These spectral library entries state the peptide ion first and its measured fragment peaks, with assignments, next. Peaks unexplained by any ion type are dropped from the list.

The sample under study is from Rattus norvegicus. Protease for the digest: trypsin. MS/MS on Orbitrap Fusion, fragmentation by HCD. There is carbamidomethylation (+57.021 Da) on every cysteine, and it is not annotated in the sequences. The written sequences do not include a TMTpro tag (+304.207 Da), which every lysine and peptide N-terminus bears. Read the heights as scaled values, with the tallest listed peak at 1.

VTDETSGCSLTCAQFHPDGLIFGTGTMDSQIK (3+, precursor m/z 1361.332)
235.119 [0.08] (internal HP)
262.086 [0.08] (internal TC)
270.108 [0.09] (internal PDG)
305.215 [0.41] (intact tag)
360.134 [0.11] (internal CAQ)
376.288 [0.28] (a1)
383.193 [0.17] (internal PDGL)
404.283 [0.64] (b1)
451.320 [1.00] (y1)
505.331 [0.15] (b2)
564.404 [0.43] (y2)
620.358 [0.41] (b3)
675.436 [0.06] (y3-NH3)
692.463 [0.07] (y3)
749.400 [0.23] (b4)
779.494 [0.44] (y4)
850.448 [0.26] (b5)
894.522 [0.13] (y5)
937.480 [0.16] (b6)
994.503 [0.08] (b7)
1025.561 [0.08] (y6)
1049.979 [0.06] (b16(2+))
1061.052 [0.06] (y17(2+))
1126.608 [0.06] (y7)
1154.530 [0.16] (b8)
1156.016 [0.08] (b18(2+))
1183.631 [0.11] (y8)
1184.530 [0.06] (b19(2+))
1223.553 [0.06] (b9-H2O)
1241.071 [0.07] (b20(2+))
1241.567 [0.17] (b9)
1336.636 [0.06] (b10-H2O)
1341.700 [0.12] (y10)
1354.648 [0.10] (b10)
1455.694 [0.10] (b11)
1488.769 [0.10] (y11)
1961.897 [0.06] (b15)
Probability: 99%